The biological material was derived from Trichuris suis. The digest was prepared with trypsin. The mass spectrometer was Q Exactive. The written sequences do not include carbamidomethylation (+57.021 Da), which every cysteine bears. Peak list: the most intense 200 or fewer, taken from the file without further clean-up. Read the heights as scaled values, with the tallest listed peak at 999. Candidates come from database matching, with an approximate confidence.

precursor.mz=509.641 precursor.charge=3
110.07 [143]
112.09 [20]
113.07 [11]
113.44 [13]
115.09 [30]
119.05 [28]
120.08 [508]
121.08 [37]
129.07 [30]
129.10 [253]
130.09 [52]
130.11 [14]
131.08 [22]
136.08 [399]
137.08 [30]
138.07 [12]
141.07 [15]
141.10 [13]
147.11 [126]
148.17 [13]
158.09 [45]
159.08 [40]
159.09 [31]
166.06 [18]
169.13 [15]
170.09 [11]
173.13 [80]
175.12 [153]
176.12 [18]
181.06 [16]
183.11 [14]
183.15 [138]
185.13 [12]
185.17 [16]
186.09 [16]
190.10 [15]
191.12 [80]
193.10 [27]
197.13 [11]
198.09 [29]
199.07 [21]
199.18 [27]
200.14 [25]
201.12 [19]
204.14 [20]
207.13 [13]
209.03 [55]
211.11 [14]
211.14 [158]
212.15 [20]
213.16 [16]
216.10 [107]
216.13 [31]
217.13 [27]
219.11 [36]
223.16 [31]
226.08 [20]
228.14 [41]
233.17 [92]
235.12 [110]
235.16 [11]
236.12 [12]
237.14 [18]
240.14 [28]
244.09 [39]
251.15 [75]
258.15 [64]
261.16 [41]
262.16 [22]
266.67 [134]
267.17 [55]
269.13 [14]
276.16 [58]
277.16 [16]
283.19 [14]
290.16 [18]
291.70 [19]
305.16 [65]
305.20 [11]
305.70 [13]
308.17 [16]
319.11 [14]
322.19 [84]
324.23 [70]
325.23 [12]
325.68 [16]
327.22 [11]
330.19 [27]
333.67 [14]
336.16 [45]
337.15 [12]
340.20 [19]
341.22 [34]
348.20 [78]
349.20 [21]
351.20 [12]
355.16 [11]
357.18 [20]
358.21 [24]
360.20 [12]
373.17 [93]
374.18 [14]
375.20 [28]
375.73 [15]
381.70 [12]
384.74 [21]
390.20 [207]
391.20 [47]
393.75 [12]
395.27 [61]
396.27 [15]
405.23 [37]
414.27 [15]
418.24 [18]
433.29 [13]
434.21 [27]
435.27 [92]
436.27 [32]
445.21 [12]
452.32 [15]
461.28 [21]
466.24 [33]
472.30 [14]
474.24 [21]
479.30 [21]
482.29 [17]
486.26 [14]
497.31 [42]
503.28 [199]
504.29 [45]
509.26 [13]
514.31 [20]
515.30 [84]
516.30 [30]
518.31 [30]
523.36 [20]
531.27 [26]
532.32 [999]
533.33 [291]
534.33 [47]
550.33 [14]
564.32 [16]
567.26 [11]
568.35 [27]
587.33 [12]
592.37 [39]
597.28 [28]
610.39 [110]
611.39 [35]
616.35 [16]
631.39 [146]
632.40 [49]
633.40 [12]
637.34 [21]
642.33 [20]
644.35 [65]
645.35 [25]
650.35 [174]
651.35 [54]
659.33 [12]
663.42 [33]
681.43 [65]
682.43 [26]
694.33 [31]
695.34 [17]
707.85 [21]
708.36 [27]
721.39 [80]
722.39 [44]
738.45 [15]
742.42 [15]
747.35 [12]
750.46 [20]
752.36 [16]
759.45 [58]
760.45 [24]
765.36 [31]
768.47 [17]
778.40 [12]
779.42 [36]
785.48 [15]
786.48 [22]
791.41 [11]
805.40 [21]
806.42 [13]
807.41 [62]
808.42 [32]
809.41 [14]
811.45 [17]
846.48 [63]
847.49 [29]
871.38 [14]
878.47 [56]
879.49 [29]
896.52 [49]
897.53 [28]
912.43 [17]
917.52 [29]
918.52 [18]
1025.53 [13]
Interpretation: ASKPLLASQVPLFR, 99%
Modified residues: none
Elemental formula: C71H119N19O18
Cleavages seen: 10 of 13
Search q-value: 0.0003
Measured neutral mass: 1525.901 Da
Order not shown by the fragments: A1-S2, K3-L5
What each peak is:
175.12 → y1
322.19 → y2
435.27 → y3
532.32 → y4
266.67 → y4++
631.39 → y5
759.45 → y6
846.48 → y7
917.52 → y8
159.08 → b2
497.31 → b5
610.39 → b6
305.70 → b6++
681.43 → b7
341.22 → b7++
384.74 → b8++
896.52 → b9
158.09 → y1-NH3
305.16 → y2-NH3
418.24 → y3-NH3
514.31 → y4-H2O
515.30 → y4-NH3
742.42 → y6-NH3
141.07 → b2-H2O
479.30 → b5-H2O
663.42 → b7-H2O
375.73 → b8-H2O++
879.49 → b9-NH3
131.08 → a2
169.13 → VP-CO internal
183.15 → PL-CO internal
185.13 → LA internal
197.13 → VP internal
198.09 → SQ-H2O internal
200.14 → QV-CO internal
211.14 → PL internal
216.10 → SQ internal
216.13 → SK internal
228.14 → QV internal
233.17 → LF-CO internal
261.16 → LF internal
324.23 → PLL internal
358.21 → PLF internal
395.27 → PLLA internal
452.32 → KPLL internal
482.29 → PLLAS internal
112.09 → R-NH3 immonium
120.08 → F immonium
121.08 → F immonium 13C
176.12 → y1 13C
212.15 → PL internal 13C
267.17 → y4++ 13C
325.23 → PLL internal 13C
396.27 → PLLA internal 13C
436.27 → y3 13C
516.30 → y4-NH3 13C
533.33 → y4 13C
534.33 → y4 13C2
611.39 → b6 13C
632.40 → y5 13C
633.40 → y5 13C2
682.43 → b7 13C
760.45 → y6 13C
847.49 → y7 13C
897.53 → b9 13C
918.52 → y8 13C